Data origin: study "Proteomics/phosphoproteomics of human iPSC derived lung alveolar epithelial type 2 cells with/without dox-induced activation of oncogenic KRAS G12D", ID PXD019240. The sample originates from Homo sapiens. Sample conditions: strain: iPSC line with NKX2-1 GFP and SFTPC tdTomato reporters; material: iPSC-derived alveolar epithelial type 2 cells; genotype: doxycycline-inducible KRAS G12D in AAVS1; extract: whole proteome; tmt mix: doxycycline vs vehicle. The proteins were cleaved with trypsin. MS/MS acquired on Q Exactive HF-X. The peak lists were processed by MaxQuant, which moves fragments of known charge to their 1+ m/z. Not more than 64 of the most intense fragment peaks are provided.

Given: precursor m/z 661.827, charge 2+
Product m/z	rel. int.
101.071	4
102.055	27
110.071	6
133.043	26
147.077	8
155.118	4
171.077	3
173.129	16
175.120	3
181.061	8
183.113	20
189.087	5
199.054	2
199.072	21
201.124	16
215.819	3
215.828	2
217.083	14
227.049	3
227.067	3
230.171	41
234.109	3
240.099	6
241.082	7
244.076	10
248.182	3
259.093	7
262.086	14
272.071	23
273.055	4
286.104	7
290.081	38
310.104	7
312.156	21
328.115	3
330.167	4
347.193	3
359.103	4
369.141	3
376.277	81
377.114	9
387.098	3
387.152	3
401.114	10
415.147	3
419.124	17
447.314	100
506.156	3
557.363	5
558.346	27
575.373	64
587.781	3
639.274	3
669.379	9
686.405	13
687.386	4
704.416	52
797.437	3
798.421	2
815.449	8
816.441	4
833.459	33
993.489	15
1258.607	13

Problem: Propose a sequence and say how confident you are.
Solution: LSEC(+57.02)EEQAK(+229.16)
How sure: confident

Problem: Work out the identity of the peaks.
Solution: [(101.07, "Q immonium"), (102.06, "E immonium"), (133.04, "C(cam) immonium"), (173.13, "a2"), (183.11, "b2-H2O"), (189.09, "int. SE-CO"), (199.07, "int. SE-H2O"), (201.12, "b2"), (217.08, "int. SE"), (230.17, "cleaved tag"), (241.08, "int. EE-H2O"), (259.09, "int. EE"), (262.09, "int. EC(+57.02)-CO"), (272.07, "int. EC(+57.02)-H2O"), (290.08, "int. EC(+57.02)"), (312.16, "b3-H2O"), (330.17, "b3"), (359.10, "int. SEC(+57.02)-H2O"), (369.14, "int. EEQ-H2O"), (376.28, "y1"), (377.11, "int. SEC(+57.02)"), (387.15, "int. EEQ"), (401.11, "int. EC(+57.02)E-H2O"), (419.12, "int. EC(+57.02)E"), (447.31, "y2"), (506.16, "int. SEC(+57.02)E"), (557.36, "y3-H2O"), (558.35, "y3-NH3"), (575.37, "y3"), (686.41, "y4-H2O"), (687.39, "y4-NH3"), (704.42, "y4"), (815.45, "y5-H2O"), (833.46, "y5"), (993.49, "y6")]